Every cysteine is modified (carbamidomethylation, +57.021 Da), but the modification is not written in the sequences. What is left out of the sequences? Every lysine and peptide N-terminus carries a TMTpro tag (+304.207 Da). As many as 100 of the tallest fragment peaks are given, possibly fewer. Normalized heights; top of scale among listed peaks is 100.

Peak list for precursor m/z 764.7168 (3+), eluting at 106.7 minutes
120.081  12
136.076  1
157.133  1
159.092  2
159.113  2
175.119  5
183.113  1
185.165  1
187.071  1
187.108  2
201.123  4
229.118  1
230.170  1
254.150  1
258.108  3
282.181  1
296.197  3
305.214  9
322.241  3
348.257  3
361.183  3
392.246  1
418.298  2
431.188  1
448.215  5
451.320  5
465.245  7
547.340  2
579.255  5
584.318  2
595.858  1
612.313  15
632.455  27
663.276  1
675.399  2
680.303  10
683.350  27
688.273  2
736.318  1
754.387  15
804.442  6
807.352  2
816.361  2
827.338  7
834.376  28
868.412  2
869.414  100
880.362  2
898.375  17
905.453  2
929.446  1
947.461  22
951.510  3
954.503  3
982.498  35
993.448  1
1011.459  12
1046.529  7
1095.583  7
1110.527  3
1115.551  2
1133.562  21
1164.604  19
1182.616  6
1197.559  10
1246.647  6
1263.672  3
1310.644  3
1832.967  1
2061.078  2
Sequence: CFAADIISVLAM[Oxidation]TMSGER
Certainty: firm
Competing matches: n/a
Monoisotopic mass: 2291.1285 Da; Precursor error: +0.1 ppm; Share of listed intensity explained: 84%; Protein: 26S proteasome non-ATPase regulatory subunit 2 (Psmd2, Q4FZT9); Position in protein: 120-137; Neutral mass: 2291.129 Da; Residues whose order the peaks leave open: G16-E17
Interpreted peaks: {"imm F": 120.081, "internal SV-CO": 159.113, "y1": 175.119, "internal IS-H2O": 183.113, "internal AD": 187.071, "internal SV": 187.108, "internal IS": 201.123, "internal DI": 229.118, "internal AAD": 258.108, "intact tag": 305.214, "y3": 361.183, "y4-NH3": 431.188, "y4": 448.215, "b1": 465.245, "y5": 579.255, "a2": 584.318, "b2": 612.313, "y6-NH3": 663.276, "y6": 680.303, "b3": 683.350, "b4": 754.387, "y7": 827.338, "y8-CH4SO": 834.376, "b5": 869.414, "y8-H2O": 880.362, "y8": 898.375, "y17-H2O++": 905.453, "y9-CH4SO": 947.461, "a6": 954.503, "b6": 982.498, "y9-H2O": 993.448, "y9": 1011.459, "y10-CH4SO": 1046.529, "b7": 1095.583, "y10": 1110.527, "y11-CH4SO": 1133.562, "b8-H2O": 1164.604, "b8": 1182.616, "y11": 1197.559, "y12-CH4SO": 1246.647, "b9-H2O": 1263.672, "y12": 1310.644}

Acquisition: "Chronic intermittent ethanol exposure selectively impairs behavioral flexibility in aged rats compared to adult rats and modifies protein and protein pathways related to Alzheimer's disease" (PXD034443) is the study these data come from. The sample is from Rattus norvegicus. Digestion enzyme: trypsin. Source instrument: Q Exactive HF.